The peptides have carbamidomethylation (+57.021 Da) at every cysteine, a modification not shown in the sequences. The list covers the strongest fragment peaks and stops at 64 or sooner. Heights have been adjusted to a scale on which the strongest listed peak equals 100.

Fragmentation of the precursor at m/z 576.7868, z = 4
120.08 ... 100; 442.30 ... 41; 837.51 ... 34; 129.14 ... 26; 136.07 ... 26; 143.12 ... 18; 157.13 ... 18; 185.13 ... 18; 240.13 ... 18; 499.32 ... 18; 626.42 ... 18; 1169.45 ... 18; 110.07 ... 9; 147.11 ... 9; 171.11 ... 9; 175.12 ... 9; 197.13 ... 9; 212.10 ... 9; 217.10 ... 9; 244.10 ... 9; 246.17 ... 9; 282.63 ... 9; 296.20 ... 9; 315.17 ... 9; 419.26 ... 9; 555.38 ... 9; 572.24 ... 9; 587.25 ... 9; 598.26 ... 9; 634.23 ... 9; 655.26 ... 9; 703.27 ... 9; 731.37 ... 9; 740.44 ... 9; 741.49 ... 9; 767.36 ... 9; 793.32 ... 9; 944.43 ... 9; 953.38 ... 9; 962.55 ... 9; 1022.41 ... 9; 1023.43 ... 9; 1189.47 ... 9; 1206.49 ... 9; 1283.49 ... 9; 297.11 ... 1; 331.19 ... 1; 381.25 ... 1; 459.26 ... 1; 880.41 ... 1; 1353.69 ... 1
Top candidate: IAGDVGDHPDDNFNPNALPVVK
Reliability: good, 90%
Mods: none; Elemental formula: C101H154N28O34; Matched intensity: 51%; Bonds covered: 9 of 21; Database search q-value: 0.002; Order not fixed by the main ion series: I1-A2, G3-N12, F13-N14, P19-V20
Labelled peaks: {"immonium H": 110.07, "immonium F": 120.08, "y(1)": 147.11, "a(2)": 157.13, "b(2)": 185.13, "internal PV": 197.13, "internal NP": 212.10, "y(2)": 246.17, "internal PVV": 296.20, "y(8)++": 419.26, "y(4)": 442.30, "y(5)": 555.38, "y(6)": 626.42, "y(7)": 740.44, "y(8)": 837.51, "y(19)-NH3++": 1023.43, "b(12)-NH3": 1189.47, "b(12)": 1206.49}

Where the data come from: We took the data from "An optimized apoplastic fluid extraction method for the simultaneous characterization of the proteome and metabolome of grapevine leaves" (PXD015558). The sample derives from Vitis vinifera. Experimental condition: material: leaf apoplastic fluid; extract: apoplastic proteins, methanol/ammonium acetate precipitated, in-gel trypsin digest. For digestion, trypsin was used. The data come from TripleTOF 6600.